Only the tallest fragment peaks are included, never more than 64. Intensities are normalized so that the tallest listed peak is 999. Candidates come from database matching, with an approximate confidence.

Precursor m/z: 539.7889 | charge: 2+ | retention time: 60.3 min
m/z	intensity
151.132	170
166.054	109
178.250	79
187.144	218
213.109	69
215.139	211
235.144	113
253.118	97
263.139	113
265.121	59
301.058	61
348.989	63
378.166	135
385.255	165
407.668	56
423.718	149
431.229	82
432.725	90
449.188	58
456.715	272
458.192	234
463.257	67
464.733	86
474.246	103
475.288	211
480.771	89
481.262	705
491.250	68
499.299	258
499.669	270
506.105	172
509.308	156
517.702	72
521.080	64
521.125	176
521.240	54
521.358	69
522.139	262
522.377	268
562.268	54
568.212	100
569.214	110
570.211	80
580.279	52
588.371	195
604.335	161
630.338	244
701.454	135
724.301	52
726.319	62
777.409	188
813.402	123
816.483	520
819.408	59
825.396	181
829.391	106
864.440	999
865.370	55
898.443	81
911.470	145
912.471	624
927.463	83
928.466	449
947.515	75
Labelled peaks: 385.255 y3; 499.299 y4; 630.338 y5; 777.409 y6; 864.440 y7; 432.725 y7++; 215.139 b2; 580.279 b5; 474.246 b8++; 423.718 y7-H2O++; 431.229 b4-H2O; 562.268 b5-H2O; 187.144 a2
Sequence: TLSFMNPRL (very strong)
Modified residues: none
Calculated monoisotopic mass: 1077.5641 Da
Error: -0.8 ppm
Intensity explained: 26%
Cleavages seen: 6 of 8
Neutral mass: 1077.563 Da
Order not shown by the fragments: T1-L2, P7-R8
Another precursor seems to contribute: VYDLLKTNL (2+), giving 263.139 b2; 378.166 b3; 475.288 y4; 491.250 b4; 588.371 y5; 604.335 b5; 701.454 y6; 816.483 y7; 947.515 b8

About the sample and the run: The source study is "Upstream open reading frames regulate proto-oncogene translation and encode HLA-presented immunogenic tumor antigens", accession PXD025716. This sample is of Homo sapiens origin. Experimental condition: material: CD34-enriched hematopoietic progenitor cells from mobilized blood; clinical group: benign (no hematological malignancy); extract: HLA class I peptides (W6/32 immunoaffinity); method: nano-LC-MS/MS, Orbitrap Fusion Lumos, CID, positive. Digestion protocol: none (no protease). The experiment used CID for fragmentation.